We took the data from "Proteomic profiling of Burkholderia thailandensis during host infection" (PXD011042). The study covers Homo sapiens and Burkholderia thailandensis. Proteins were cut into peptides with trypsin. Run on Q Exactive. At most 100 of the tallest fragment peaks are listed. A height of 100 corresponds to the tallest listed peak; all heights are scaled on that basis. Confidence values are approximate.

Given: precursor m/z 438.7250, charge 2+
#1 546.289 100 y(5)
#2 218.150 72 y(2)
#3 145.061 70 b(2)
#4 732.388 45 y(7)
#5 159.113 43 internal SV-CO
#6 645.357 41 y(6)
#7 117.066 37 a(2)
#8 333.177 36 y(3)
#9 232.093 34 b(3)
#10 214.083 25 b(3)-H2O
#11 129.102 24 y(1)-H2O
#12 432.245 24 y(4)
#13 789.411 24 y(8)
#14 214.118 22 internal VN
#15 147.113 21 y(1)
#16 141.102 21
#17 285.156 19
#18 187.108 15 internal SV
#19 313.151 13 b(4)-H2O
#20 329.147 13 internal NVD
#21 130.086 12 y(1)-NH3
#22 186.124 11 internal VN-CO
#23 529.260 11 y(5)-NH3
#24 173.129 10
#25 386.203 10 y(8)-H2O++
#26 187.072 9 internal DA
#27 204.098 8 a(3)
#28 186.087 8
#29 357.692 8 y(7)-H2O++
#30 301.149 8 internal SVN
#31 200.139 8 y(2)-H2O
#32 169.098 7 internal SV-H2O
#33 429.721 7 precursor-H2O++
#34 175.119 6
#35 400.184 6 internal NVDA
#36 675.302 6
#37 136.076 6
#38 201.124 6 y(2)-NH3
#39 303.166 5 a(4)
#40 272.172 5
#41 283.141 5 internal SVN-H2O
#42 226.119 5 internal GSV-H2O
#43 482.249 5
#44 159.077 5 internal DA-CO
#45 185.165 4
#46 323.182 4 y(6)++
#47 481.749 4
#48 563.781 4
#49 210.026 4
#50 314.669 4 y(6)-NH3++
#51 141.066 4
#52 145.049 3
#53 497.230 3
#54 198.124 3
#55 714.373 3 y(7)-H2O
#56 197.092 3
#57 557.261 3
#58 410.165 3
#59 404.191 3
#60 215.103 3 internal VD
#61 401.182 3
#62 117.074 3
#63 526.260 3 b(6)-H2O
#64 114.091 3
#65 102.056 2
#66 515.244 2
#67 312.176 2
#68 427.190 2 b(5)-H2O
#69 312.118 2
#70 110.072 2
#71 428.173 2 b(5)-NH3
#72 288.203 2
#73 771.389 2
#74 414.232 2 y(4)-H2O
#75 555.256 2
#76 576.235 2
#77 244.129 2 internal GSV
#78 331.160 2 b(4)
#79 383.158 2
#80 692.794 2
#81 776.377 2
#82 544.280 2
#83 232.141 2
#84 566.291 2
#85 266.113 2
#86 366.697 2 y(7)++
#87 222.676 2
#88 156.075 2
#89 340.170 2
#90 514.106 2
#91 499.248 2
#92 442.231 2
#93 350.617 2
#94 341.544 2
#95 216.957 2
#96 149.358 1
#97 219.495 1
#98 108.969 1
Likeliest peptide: SGSVNVDAK [99%]
Precursor mass error: +0.7 ppm; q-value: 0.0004; Species: Burkholderia thailandensis; Neutral mass: 875.435 Da